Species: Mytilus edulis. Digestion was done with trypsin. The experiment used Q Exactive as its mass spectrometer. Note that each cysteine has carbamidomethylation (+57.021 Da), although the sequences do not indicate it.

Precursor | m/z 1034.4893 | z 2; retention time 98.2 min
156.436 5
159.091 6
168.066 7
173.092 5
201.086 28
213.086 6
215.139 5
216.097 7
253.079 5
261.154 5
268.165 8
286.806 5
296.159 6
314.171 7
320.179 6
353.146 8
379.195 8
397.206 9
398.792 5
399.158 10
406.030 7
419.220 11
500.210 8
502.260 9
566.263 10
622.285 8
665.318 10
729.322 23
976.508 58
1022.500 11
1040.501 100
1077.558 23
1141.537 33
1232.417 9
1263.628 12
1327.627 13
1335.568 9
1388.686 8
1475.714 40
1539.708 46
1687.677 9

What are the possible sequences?
1. EAITNPDWTPTLYM[Oxidation]GTGGK	firm

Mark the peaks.
261.154 y3; 419.220 y5; 566.263 y6; 729.322 y7; 1040.501 y10; 1141.537 y11; 1327.627 y12; 1539.708 y14; 201.086 b2; 314.171 b3; 502.260 y6-CH4SO; 665.318 y7-CH4SO; 976.508 y10-CH4SO; 1022.500 y10-H2O; 1077.558 y11-CH4SO; 1263.628 y12-CH4SO; 1475.714 y14-CH4SO; 296.159 b3-H2O; 397.206 b4-H2O; 173.092 a2; 213.086 int(PD); 215.139 int(IT); 216.097 int(TN); 500.210 int(PDWT); 622.285 int(PTLYM[Oxidation]); 159.091 imm W

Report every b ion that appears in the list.
b2 and b3.

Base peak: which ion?
The identity of the m/z 1040.501 peak is y10: the last 10 residues (PTLYMGTGGK), charge 1+.

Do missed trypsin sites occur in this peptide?
Count: 0.

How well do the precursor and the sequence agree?
The theoretical m/z is 1034.4882, which gives an error of +1.0 ppm.